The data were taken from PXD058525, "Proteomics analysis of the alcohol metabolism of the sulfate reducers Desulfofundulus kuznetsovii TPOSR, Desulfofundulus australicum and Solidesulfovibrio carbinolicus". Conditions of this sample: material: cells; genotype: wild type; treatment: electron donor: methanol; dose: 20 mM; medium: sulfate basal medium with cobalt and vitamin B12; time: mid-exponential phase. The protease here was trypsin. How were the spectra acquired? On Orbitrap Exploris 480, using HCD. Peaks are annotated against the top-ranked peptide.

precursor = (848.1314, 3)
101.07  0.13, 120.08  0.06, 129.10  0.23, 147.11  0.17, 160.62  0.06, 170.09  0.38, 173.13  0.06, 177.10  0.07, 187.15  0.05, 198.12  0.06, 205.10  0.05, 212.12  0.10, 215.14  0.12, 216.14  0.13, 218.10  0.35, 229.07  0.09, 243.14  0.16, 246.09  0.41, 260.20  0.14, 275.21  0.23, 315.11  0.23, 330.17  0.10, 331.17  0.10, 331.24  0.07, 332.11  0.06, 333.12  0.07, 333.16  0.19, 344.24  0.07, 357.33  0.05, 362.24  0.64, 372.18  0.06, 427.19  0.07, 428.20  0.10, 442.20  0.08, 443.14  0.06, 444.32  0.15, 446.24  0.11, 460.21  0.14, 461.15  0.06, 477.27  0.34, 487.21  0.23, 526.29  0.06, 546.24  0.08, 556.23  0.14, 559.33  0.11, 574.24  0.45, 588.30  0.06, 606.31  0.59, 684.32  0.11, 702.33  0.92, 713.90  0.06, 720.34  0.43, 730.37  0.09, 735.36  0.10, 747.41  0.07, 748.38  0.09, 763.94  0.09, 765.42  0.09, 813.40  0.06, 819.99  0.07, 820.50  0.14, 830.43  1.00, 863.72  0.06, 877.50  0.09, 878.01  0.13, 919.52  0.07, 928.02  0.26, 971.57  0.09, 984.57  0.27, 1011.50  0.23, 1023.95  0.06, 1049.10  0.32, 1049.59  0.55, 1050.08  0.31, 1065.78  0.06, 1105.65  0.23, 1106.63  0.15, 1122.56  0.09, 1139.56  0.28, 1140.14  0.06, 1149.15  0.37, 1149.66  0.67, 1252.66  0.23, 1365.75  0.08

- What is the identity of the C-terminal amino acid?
  K (lysine).

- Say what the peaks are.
  * 129.10 = y1-H2O
* 147.11 = y1
* 218.10 = a2
* 229.07 = b2-NH3
* 246.09 = b2
* 260.20 = y2
* 315.11 = b3-H2O
* 330.17 = internal SIE
* 331.24 = y3
* 428.20 = b4-H2O
* 444.32 = y4
* 713.90 = y13^2
* 819.99 = y15^2
* 877.50 = y16^2
* 878.01 = y16^2 13C
* 919.52 = y17-NH3^2
* 928.02 = y17^2
* 971.57 = y9
* 984.57 = y18^2
* 1049.10 = y19^2
* 1105.65 = y20^2
* 1140.14 = y21-H2O^2
* 1149.15 = y21^2
* 1149.66 = y21^2 13C

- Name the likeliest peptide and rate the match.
  NMSIELTDIVADRLPAMLDIALK - 0.99

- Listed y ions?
  y1, y2, y3, y4, y9, y13, y15, y16, y17, y18, y19, y20 and y21.

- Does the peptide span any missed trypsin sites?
  Yes, 1: after R13.